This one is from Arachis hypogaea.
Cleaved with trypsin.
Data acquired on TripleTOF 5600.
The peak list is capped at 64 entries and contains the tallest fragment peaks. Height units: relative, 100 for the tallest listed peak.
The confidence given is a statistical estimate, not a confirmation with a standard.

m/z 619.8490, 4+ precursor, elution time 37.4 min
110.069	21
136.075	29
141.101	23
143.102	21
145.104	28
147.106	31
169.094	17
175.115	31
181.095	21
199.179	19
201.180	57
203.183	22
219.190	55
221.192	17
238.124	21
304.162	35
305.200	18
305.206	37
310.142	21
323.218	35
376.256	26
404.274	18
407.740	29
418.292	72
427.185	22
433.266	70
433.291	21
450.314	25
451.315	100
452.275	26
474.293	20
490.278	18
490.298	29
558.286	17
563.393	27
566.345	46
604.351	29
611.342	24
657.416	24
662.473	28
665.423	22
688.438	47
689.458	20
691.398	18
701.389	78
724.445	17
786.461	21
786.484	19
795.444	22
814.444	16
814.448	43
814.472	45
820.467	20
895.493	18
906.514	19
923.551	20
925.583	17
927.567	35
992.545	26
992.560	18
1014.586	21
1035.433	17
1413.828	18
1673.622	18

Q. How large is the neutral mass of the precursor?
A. By the relation M = (m/z − 1.00728) × 4, M is 2475.367 Da.

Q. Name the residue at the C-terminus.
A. Lysine, K.

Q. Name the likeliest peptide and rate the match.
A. [iTRAQ8plex]-QGPNILLDDTLPTEVDK[iTRAQ8plex] [99%]

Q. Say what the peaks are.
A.
451.315 → y1
566.345 → y2
665.423 → y3
895.493 → y5
992.560 → y6
433.266 → b1
490.298 → b2
701.389 → b4
814.472 → b5
927.567 → b6

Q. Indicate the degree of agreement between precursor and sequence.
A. Calculated m/z 619.8493 implies an error of -0.5 ppm.

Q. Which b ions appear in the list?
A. b1, b2, b4, b5 and b6.

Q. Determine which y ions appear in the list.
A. y1, y2, y3, y5 and y6.